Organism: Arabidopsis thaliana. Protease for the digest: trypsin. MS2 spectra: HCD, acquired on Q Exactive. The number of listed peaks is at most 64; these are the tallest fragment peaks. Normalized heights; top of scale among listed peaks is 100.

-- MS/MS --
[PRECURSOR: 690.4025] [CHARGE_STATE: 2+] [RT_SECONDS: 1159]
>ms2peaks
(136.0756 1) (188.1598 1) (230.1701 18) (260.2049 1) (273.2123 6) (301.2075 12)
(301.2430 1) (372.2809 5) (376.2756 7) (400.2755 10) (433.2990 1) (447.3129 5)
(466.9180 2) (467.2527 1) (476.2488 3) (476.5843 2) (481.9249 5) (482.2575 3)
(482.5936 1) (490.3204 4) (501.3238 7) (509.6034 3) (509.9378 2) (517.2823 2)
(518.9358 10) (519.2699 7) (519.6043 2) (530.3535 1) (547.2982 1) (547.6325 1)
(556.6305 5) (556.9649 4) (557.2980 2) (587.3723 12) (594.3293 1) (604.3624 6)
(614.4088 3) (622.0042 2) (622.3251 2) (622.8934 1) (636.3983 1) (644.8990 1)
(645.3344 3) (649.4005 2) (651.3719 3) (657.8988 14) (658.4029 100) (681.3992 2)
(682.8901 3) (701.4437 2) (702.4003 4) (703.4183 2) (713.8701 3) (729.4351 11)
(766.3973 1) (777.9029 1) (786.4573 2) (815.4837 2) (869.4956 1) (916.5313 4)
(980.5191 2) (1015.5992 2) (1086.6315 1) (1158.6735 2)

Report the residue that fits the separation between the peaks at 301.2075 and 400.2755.
Measured gap 99.0680 versus residue mass 99.0684: a match to valine (V).

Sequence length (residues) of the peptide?
Residue count: 9.

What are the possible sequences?
1. [TMT6plex]-AVTLDGM[Oxidation]AK[TMT6plex] [99%]

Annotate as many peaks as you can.
intact tag	230.1701
a1	273.2123
b1	301.2075
a2	372.2809
y1	376.2756
b2	400.2755
y2	447.3129
y7-NH3(2+)	482.2575
b3	501.3238
y3-CH4SO	530.3535
y4-CH4SO	587.3723
b4	614.4088
y4	651.3719
precursor-CH4SO(2+)	658.4029
precursor-H2O(2+)	681.3992
a5	701.4437
y5-CH4SO	702.4003
b5	729.4351
y5	766.3973
b6	786.4573
y6-CH4SO	815.4837
b7-CH4SO	869.4956
y7-CH4SO	916.5313
y8-CH4SO	1015.5992

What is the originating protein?
Chloroplast stem-loop binding protein of 41 kDa a, chloroplastic (CSP41A, Q9LYA9), residues 305 to 313 (shared; other genes: 4).

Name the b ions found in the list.
b1, b2, b3, b4, b5 and b6.

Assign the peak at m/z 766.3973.
The peak at m/z 766.3973 is y5: the last 5 residues (DGMAK), charge 1+.